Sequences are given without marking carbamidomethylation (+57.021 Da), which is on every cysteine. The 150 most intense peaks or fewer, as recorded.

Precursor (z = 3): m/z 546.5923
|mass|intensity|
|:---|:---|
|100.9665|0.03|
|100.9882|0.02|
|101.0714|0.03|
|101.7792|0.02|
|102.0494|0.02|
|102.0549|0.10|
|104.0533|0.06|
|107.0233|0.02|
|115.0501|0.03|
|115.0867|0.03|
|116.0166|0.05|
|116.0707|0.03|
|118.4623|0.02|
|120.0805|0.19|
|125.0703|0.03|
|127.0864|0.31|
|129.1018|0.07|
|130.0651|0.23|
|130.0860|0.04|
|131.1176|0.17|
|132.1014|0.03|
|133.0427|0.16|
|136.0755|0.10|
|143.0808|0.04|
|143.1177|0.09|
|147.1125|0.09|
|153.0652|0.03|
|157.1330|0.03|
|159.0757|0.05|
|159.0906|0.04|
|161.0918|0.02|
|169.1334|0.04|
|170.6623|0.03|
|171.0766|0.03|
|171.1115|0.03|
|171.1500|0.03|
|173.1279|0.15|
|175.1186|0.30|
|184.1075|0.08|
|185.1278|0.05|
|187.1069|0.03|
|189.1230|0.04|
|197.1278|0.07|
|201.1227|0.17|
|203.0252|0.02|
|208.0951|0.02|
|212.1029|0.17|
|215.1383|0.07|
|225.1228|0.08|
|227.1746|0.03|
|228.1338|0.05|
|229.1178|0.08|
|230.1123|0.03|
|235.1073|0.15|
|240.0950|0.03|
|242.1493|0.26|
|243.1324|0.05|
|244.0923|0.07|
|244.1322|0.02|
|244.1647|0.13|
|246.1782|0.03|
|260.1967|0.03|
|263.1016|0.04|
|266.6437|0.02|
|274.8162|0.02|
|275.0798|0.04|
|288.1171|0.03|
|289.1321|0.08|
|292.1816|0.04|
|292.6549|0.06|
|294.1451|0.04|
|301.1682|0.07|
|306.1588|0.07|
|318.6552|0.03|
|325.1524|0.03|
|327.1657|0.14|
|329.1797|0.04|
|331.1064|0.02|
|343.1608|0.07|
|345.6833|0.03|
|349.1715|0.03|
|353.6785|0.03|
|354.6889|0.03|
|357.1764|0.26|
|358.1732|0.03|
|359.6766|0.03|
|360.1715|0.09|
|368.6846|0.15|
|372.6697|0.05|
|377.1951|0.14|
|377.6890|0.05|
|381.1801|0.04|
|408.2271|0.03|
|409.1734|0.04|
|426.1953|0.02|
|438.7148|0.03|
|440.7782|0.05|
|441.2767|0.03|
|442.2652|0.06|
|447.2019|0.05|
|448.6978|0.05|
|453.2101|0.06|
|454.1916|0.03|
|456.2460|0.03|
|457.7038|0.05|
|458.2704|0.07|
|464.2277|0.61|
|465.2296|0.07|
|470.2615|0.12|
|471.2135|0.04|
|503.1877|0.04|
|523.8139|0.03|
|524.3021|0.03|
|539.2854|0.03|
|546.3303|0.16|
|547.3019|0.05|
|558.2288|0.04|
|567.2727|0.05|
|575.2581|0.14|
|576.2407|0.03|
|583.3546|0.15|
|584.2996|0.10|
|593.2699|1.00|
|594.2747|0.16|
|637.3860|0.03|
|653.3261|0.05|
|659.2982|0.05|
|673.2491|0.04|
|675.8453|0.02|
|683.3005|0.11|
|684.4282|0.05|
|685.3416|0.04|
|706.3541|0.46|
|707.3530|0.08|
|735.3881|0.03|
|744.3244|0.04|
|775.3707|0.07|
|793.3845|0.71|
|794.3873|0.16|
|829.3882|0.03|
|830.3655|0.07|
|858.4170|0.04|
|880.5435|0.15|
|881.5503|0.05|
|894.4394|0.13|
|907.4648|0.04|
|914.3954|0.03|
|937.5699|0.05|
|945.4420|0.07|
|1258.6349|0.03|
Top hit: LQDLNCTSIESAMR
Probability correct: 0.99
Formula: C65H112N20O25S2 | Monoisotopic mass: 1636.7549 Da | Cleavages seen: 12 of 13 | From protein: Large ribosomal subunit protein uL11c (AXG93_2035s1510, A0A176VQ30) | Location: 191-204 | Stretches of unproven order: L1-Q2
Annotated peaks: imm(Q) at 101.0714 | imm(E) at 102.0549 | imm(M) at 104.0533 | imm(C(cam)) at 133.0427 | int SA at 159.0757 | int SI-CO at 173.1279 | y1 at 175.1186 | int SI at 201.1227 | int IE-CO at 215.1383 | b2-NH3 at 225.1228 | int LN at 228.1338 | int DL at 229.1178 | b2 at 242.1493 | int IE at 243.1324 | int QD at 244.0923 | int NC at 275.0798 | int ESA at 288.1171 | y2-NH3 at 289.1321 | y2 at 306.1588 | a3 at 329.1797 | int DLN at 343.1608 | y6(2+) at 353.6785 | b3 at 357.1764 | y3-NH3 at 360.1715 | y3 at 377.1951 | y8-H2O(2+) at 438.7148 | a4 at 442.2652 | y4-NH3 at 447.2019 | y4 at 464.2277 | y4 M+1 at 465.2296 | b4 at 470.2615 | int DLNC at 503.1877 | b5-NH3 at 567.2727 | y5-H2O at 575.2581 | y5-NH3 at 576.2407 | b5 at 584.2996 | y5 at 593.2699 | y5 M+1 at 594.2747 | y6 at 706.3541 | y6 M+1 at 707.3530 | y7-H2O at 775.3707 | y7 at 793.3845 | y7 M+1 at 794.3873 | y8 at 894.4394 | b8-H2O at 914.3954

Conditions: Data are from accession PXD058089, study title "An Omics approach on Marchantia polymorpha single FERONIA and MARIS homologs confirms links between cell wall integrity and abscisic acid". In terms of species, the sample is from Marchantia polymorpha. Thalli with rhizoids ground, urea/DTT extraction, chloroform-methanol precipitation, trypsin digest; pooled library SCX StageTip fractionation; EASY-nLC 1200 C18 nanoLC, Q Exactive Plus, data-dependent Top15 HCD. Sample details: run type: fraction series; material: thallus with rhizoids; pooled conditions: Tak-1, Tak-2, Mpfer-1, Mpmri-1; extract: strong cation exchange fractionation; fraction: SCX fraction 5. Digestion enzyme: trypsin. Mass spectrometer Q Exactive Plus, fragmentation HCD.